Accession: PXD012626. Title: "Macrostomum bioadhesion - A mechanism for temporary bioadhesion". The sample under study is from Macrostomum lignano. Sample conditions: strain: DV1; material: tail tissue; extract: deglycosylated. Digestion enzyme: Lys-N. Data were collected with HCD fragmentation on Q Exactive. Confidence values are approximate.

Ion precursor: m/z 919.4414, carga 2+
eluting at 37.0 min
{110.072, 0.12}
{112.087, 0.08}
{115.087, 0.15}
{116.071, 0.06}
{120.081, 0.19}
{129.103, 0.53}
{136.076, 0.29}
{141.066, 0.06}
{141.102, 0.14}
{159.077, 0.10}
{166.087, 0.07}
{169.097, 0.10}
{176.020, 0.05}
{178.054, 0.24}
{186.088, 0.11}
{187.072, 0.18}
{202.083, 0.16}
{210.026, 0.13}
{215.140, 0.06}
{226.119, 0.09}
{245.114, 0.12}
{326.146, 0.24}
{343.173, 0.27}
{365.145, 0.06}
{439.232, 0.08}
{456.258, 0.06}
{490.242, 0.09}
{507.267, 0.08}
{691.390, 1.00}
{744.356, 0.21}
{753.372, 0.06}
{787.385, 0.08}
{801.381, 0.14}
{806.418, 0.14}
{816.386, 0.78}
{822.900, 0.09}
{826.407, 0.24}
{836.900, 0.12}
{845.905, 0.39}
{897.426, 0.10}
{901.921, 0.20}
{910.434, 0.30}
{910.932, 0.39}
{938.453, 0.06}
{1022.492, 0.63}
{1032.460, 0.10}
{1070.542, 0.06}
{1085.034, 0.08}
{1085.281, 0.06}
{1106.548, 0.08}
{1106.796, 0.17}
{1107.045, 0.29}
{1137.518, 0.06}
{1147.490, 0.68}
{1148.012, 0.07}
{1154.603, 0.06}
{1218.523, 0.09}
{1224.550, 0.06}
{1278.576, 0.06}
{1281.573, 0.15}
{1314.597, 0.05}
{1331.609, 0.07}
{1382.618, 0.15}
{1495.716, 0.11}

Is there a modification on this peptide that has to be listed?
None.

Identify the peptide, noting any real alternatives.
GERLTGSDSEDALRNAF [0.99]

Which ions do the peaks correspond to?
112.087 immonium R-NH3
120.081 immonium F
159.077 a2
166.087 y1
186.088 int NA
187.072 b2
215.140 int LT
326.146 b3-NH3
343.173 b3
439.232 b4-NH3
456.258 b4
490.242 y4-NH3
507.267 y4
691.390 y6
744.356 b14²⁺
801.381 b15²⁺
806.418 y7
816.386 b8
826.407 y15²⁺
836.900 b16²⁺
910.434 precursor-H2O²⁺
910.932 precursor-NH3²⁺
1022.492 y9
1032.460 b10
1137.518 y10
1147.490 b11
1218.523 b12
1224.550 y11
1281.573 y12
1331.609 b13
1382.618 y13
1495.716 y14

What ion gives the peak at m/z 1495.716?
Peak m/z 1495.716 -> y14: the last 14 residues (LTGSDSEDALRNAF), charge 1+.

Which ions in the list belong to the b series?
b2, b3, b4, b8, b10, b11, b12, b13, b14, b15 and b16.

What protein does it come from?
Myosin regulatory light chain ef-hand protein (A0A1I8H173), residues 87 to 103 (not unique: other genes encoding it, 2).